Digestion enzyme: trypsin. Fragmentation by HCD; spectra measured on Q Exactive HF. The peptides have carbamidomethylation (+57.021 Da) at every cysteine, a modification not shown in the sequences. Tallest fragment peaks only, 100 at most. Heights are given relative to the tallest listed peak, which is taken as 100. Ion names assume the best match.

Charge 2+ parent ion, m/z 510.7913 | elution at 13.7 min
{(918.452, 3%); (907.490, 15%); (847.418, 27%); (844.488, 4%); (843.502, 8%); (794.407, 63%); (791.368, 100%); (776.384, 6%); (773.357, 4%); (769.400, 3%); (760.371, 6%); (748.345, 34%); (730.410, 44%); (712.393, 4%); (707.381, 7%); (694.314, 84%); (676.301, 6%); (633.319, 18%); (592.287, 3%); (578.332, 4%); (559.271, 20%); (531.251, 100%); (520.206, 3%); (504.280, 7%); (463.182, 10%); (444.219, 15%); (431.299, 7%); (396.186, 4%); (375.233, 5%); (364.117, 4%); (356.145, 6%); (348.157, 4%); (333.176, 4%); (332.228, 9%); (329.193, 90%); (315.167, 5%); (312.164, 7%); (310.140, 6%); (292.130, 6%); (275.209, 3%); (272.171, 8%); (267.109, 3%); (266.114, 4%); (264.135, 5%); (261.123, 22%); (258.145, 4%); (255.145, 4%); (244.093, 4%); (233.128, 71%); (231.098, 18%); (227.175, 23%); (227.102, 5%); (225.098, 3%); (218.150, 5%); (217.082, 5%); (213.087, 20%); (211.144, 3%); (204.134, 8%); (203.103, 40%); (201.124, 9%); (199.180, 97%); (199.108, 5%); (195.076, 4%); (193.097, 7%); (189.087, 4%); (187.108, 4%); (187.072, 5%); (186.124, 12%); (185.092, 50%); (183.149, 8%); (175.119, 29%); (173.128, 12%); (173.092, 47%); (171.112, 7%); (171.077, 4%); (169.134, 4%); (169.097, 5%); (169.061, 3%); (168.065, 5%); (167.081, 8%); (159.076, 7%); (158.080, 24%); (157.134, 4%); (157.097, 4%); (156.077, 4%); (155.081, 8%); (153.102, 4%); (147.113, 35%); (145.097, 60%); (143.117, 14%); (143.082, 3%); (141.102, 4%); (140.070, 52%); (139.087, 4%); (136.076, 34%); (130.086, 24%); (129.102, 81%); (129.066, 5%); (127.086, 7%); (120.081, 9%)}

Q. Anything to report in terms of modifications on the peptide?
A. Yes, oxidation on M5.

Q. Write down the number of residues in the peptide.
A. It has 9 residues.

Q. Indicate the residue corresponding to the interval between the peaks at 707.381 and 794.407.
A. The gap equals 87.026 and corresponds to serine (S), which has a residue mass of 87.032.

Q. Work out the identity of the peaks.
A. 147.113: y1, 275.209: y2, 332.228: y3, 431.299: y4, 578.332: y5, 707.381: y6, 794.407: y7, 907.490: y8, 227.175: b2, 129.102: y1-H2O, 130.086: y1-NH3, 730.410: y7-CH4SO, 199.180: a2

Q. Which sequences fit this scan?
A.
1) LLSEM(ox)VGKK: near certain